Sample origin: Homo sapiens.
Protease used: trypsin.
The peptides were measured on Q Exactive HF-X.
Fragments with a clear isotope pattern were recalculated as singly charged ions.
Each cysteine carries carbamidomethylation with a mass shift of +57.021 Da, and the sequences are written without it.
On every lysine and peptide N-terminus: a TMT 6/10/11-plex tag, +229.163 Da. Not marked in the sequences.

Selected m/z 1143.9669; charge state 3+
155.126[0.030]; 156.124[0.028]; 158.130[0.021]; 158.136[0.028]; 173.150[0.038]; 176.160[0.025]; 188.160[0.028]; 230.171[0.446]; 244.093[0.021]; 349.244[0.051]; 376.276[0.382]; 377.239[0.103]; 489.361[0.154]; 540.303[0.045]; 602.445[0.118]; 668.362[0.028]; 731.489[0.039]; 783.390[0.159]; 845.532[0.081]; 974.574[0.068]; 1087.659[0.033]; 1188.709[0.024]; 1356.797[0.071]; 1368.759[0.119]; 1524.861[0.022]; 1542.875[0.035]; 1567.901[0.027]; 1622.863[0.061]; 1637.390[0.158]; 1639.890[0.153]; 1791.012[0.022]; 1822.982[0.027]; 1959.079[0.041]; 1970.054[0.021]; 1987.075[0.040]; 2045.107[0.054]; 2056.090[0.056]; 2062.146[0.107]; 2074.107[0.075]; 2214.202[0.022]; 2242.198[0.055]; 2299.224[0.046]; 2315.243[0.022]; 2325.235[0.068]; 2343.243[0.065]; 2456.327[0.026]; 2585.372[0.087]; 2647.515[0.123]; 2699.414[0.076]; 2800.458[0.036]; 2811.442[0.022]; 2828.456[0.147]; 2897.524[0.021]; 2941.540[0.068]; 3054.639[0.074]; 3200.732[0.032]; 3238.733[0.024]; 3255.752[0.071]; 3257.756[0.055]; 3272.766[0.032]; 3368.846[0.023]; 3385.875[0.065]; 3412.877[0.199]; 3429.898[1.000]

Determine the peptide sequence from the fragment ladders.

The precursor ion at m/z 1143.9669 carries charge 3+, so its neutral mass is 3428.879 Da.

Reading the y ions from the C-terminus, with water plus a proton (19.018) as the start:
y1 376.276: +357.258 = K(+229.16)
y2 489.361: +113.085 = L/I
y3 602.445: +113.084 = L/I
y4 731.489: +129.044 = E
y5 845.532: +114.043 = N
y6 974.574: +129.042 = E
y7 1087.659: +113.085 = L/I
y8 1188.709: +101.050 = T
y10 1356.797: +168.088 = a gap that could be A + P
y? 1791.012: +434.215 = a gap of unknown composition
y? 2062.146: +271.134 = a gap that could be D + R
y? 2647.515: +585.369 = a gap of unknown composition
Subtracting the last y ion from MH+: 782.37 = a gap of unknown composition

We read the b series from the N-terminus, starting from a proton (1.007):
b1 377.239: +376.232 = F with the terminal +229.16
b2 540.303: +163.064 = Y
b3 668.362: +128.059 = Q
b4 783.390: +115.028 = D
b? 1368.759: +585.369 = a gap of unknown composition
b? 1524.861: +156.102 = R
b? 1639.890: +115.029 = D
b? 1987.075: +347.185 = a gap of unknown composition
b? 2074.107: +87.032 = S
b? 2242.198: +168.091 = a gap that could be A + P
b? 2343.243: +101.045 = T
b? 2456.327: +113.084 = L/I
b? 2585.372: +129.045 = E
b? 2699.414: +114.042 = N
b? 2828.456: +129.042 = E
b? 2941.540: +113.084 = L/I
b? 3054.639: +113.099 = L/I
Last b -> MH+ - H2O (whole peptide): 357.24 = K(+229.16)

These steps get as far as FYQD[gap 585.369]RD[gap 347.185]S[gap 168.091]TLENELLK, leaving the gaps open. Each L may be isoleucine.

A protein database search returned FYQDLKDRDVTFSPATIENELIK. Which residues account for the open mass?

- LK[TMT6plex]D: calculated 585.369, observed 585.369
- VTF: calculated 347.185, observed 347.185
- PA: calculated 168.090, observed 168.091
Calculated mass 3428.880 Da; observed 3428.879 Da.

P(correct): 99%
Assigned peaks: 376.276 y1; 489.361 y2; 602.445 y3; 731.489 y4; 845.532 y5; 974.574 y6; 1087.659 y7; 1188.709 y8; 1356.797 y10; 1791.012 y14; 2062.146 y16; 2647.515 y19; 377.239 b1; 540.303 b2; 668.362 b3; 783.390 b4; 1368.759 b7; 1524.861 b8; 1639.890 b9; 1987.075 b12; 2074.107 b13; 2242.198 b15; 2343.243 b16; 2456.327 b17; 2585.372 b18; 2699.414 b19; 2828.456 b20; 2941.540 b21; 3054.639 b22; 2045.107 y16-NH3; 1622.863 b9-NH3; 1822.982 b11-NH3; 1970.054 b12-NH3; 2056.090 b13-H2O; 2325.235 b16-H2O; 2811.442 b20-NH3; 349.244 a1; 1959.079 a12; 2214.202 a15; 2315.243 a16; 2800.458 a20; 3429.898 precursor; 244.093 int(QD); 230.171 tag ion